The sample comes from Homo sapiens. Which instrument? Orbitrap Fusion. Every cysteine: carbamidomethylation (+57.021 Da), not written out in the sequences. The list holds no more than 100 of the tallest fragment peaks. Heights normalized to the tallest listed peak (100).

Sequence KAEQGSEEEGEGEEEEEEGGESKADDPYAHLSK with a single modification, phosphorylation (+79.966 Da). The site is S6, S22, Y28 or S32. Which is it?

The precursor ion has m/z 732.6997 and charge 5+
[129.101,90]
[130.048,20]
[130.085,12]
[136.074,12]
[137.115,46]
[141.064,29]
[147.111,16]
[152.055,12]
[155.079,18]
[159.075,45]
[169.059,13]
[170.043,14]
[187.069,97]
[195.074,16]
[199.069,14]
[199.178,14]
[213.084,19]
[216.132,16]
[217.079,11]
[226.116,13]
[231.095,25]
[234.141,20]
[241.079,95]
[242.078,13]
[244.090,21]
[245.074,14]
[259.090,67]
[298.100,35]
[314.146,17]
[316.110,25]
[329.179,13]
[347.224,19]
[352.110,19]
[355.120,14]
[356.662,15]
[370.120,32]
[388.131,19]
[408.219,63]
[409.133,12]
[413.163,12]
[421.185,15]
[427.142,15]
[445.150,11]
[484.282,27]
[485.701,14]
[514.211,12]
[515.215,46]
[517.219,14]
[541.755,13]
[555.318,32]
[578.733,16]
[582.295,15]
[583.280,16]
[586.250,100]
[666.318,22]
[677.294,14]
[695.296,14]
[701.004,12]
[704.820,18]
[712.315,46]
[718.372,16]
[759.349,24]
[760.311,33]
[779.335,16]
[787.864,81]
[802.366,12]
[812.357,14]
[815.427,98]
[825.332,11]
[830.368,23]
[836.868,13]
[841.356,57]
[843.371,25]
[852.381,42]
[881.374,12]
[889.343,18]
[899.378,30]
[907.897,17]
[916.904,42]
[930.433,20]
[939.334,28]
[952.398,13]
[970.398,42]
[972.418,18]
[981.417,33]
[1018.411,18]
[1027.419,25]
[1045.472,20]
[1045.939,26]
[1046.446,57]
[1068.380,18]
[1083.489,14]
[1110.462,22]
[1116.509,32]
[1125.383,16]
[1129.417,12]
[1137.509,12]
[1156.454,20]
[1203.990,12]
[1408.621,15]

Modification at S6 explains y15^2+ at 787.864, y16^2+ at 852.381 and y17^2+ at 916.904; modification at S22 does not. A fit to y7^2+ at 408.219, y15^2+ at 787.864 and y7 at 815.427 is obtained with S6 and not with Y28. On the basis of y7^2+ at 408.219, y15^2+ at 787.864 and y7 at 815.427, the site that fits is S6, not S32. Site assignment: S6 (KAEQGS(+79.97)EEEGEGEEEEEEGGESKADDPYAHLSK).

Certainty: 99%
Interpreted peaks:
y1	147.111
y2	234.141
y3	347.224
y4	484.282
y5	555.318
y6	718.372
y7	815.427
y7^2+	408.219
y8	930.433
y9	1045.472
y10	1116.509
y12^2+	666.318
y14^2+	759.349
y15^2+	787.864
y16^2+	852.381
y17^2+	916.904
y18^2+	981.417
y19^2+	1045.939
y20^2+	1110.462
b3	329.179
b8	939.334
b9	1068.380
b10	1125.383
y1-H2O	129.101
y1-NH3	130.085
y2-H2O	216.132
y15-NH3^2+	779.335
y16-H2O^2+	843.371
y17-H2O^2+	907.897
y18-H2O^2+	972.418
b6-H3PO4	583.280
b7-H3PO4	712.315
b7-H3PO4^2+	356.662
b8-H3PO4	841.356
b8-H3PO4^2+	421.185
b9-H3PO4	970.398
b9-H3PO4^2+	485.701
b10-H3PO4	1027.419
b10-H3PO4^2+	514.211
b11-H3PO4	1156.454
b11-H3PO4^2+	578.733
int(EG-CO)	159.075
int(EG-H2O)	169.059
int(EG)	187.069
int(ES-H2O)	199.069
int(DP)	213.084
int(ES)	217.079
int(EE-CO)	231.095
int(EE-H2O)	241.079
int(GEG)	244.090
int(EE)	259.090
int(EEG-H2O)	298.100
int(EEG)	316.110
int(EEE-H2O)	370.120
int(EEE)	388.131
int(EEEG)	445.150
int(PYAHL)	582.295
imm(Y)	136.074
int(EE-H2O) M+1	242.078
y19^2+ M+1	1046.446